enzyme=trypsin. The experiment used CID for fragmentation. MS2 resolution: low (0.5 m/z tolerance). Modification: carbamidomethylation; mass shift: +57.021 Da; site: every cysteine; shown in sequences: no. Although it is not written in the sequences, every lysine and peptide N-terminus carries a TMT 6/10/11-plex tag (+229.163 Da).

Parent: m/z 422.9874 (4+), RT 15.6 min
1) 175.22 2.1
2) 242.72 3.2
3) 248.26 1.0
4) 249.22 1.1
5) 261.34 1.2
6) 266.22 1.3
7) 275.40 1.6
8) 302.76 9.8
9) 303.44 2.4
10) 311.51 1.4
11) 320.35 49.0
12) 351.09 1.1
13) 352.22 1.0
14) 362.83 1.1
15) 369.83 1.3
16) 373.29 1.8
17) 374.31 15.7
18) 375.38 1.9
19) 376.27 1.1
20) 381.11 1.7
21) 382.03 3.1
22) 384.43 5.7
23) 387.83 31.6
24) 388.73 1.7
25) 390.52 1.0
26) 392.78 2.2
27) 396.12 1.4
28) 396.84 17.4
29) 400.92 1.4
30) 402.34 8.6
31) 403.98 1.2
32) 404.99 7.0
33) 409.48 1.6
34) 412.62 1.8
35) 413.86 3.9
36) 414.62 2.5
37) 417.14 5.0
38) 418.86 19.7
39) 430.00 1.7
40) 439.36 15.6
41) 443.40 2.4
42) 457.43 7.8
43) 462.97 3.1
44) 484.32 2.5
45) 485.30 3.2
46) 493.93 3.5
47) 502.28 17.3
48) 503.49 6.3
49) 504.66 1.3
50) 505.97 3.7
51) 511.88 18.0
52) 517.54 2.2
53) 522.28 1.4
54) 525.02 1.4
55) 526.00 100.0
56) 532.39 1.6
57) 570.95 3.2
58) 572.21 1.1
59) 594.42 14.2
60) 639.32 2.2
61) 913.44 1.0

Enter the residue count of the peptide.
12 residues.

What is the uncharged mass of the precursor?
The expression (m/z − 1.00728) × 4 evaluates to 1687.920 Da.

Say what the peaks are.
y1 +R	175.22
y3 +AQ	374.31
y4 +Q	502.28
y5 +H	639.32
y5++	320.35
y8++ +PLH	493.93
y10++ +PG	570.95
b6++	457.43
b7++ +H	526.00
b8++ +H	594.42
b8+++	396.84
b9+++ +Q	439.36
y4-H2O	484.32
prec-H2O++++	418.86
y3 iso1	375.38

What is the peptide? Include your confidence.
#1 RYPGPLHHQAQR (0.99)

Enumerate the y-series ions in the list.
y1, y3, y4, y5, y8 and y10.

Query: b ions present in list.
b6, b7, b8 and b9.

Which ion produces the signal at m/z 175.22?
What appears at m/z 175.22 is y1, namely the last residue (R), charge 1+.